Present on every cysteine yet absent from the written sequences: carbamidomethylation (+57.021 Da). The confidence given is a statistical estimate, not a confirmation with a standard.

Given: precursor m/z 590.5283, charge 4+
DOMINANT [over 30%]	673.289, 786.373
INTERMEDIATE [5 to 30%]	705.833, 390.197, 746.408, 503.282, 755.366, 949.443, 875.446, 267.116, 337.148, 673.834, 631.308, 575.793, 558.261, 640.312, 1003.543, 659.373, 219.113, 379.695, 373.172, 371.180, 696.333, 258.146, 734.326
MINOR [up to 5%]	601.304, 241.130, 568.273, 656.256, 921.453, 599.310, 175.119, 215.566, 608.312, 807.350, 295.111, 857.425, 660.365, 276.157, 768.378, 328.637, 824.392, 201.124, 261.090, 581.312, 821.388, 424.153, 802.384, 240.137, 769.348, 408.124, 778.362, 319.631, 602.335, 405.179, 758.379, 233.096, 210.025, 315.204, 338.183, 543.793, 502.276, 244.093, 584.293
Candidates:
1) TREGNDLYMEM[+15.9949]KESGVINEK	high
Modified residues: oxidation on M11 | Calculated monoisotopic mass: 2358.0832 Da | Matched intensity: 77% | Backbone bonds with an ion: 13 of 19 | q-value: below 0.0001 | Source protein: ATP synthase subunit beta, chloroplastic (atpB, D1J7B4) | Residues: 195-214
Peaks accounted for: 233.096 is internal ME-CO | 241.130 is b2-NH3 | 244.093 is internal NE | 258.146 is y2-H2O | 261.090 is internal ME | 267.116 is internal YM-CO | 276.157 is y2 | 295.111 is internal YM | 328.637 is b6-NH3^2+ | 337.148 is b6^2+ | 373.172 is y3-NH3 | 390.197 is y3 | 405.179 is internal EM[+15.9949]K | 408.124 is internal MEM[+15.9949] | 424.153 is internal YME | 502.276 is y9^2+ | 503.282 is y4 | 543.793 is y10-CH4SO^2+ | 558.261 is b5 | 575.793 is y10^2+ | 608.312 is y11-CH4SO^2+ | 631.308 is y11-H2O^2+ | 640.312 is y11^2+ | 656.256 is b6-NH3 | 659.373 is y6 | 673.289 is b6 | 673.834 is y12-CH4SO^2+ | 705.833 is y12^2+ | 746.408 is y7 | 758.379 is a7 | 769.348 is b7-NH3 | 778.362 is y13-H2O^2+ | 786.373 is b7 | 807.350 is b13^2+ | 875.446 is y8 | 949.443 is b8 | 1003.543 is y9

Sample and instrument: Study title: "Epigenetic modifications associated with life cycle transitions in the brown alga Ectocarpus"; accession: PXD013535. The biological source of the sample is Ectocarpus siliculosus. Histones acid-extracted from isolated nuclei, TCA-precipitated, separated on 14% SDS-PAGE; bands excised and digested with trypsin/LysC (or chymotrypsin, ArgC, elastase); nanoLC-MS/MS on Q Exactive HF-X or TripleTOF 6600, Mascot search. Conditions of this sample: strain: Ec32; material: histones from isolated nuclei; extract: acid-extracted histones, SDS-PAGE gel band, protease digest. Protease used: trypsin. For these measurements the instrument was Q Exactive HF-X and fragmentation was done by HCD.